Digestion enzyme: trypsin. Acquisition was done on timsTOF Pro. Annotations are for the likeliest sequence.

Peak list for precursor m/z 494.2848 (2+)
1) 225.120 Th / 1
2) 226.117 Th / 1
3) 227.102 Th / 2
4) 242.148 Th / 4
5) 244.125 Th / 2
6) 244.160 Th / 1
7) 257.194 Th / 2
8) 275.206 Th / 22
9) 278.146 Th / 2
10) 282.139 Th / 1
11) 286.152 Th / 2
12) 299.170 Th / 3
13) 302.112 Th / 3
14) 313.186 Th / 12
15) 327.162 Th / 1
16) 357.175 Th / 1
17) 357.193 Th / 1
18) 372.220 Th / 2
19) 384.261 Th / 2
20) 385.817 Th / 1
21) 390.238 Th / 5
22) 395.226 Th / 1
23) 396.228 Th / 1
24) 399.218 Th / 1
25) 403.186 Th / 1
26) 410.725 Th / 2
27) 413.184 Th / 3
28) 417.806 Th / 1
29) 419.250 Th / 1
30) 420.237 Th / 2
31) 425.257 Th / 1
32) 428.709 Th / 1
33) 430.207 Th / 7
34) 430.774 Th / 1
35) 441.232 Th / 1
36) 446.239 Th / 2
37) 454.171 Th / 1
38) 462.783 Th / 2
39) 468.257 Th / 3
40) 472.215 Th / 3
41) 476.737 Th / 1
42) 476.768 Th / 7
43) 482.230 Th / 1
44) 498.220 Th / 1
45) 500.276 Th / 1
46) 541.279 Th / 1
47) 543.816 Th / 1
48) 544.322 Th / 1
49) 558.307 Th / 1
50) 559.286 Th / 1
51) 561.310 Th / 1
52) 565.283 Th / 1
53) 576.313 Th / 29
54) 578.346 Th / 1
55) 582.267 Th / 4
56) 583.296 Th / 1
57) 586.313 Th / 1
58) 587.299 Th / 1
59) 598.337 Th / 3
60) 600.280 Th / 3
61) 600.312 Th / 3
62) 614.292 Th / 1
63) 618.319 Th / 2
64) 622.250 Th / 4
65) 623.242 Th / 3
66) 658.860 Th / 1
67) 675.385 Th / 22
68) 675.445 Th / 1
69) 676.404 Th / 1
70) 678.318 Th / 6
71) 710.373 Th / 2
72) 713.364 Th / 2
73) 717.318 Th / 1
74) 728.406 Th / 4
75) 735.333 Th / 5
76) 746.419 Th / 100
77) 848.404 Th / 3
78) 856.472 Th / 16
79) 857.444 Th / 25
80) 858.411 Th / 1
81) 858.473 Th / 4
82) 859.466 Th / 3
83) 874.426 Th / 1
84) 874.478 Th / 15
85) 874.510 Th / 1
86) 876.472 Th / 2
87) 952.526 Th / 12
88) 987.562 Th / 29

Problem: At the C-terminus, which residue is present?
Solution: Lysine, written K.

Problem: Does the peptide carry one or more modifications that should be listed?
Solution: Modifications to report: none.

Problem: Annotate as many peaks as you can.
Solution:
- y2, 275.21
- y3, 390.24
- y4, 576.31
- y5, 675.39
- y6, 746.42
- y7, 874.48
- b2, 242.15
- b3, 313.19
- b5, 598.34
- b6, 713.36
- y3-H2O, 372.22
- y4-H2O, 558.31
- y4-NH3, 559.29
- y6-H2O, 728.41
- y7-H2O, 856.47
- y7-NH3, 857.44
- b2-NH3, 225.12
- b4-NH3, 395.23
- precursor, 987.56
- int(VW), 286.15
- int(QAV), 299.17
- int(WD), 302.11
- int(AVW), 357.19
- int(WDK), 430.21

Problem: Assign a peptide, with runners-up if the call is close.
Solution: LQAVWDKK (high)

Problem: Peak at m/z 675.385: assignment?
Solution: The signal at m/z 675.385 is annotated y5: the last 5 residues (VWDKK), charge 1+.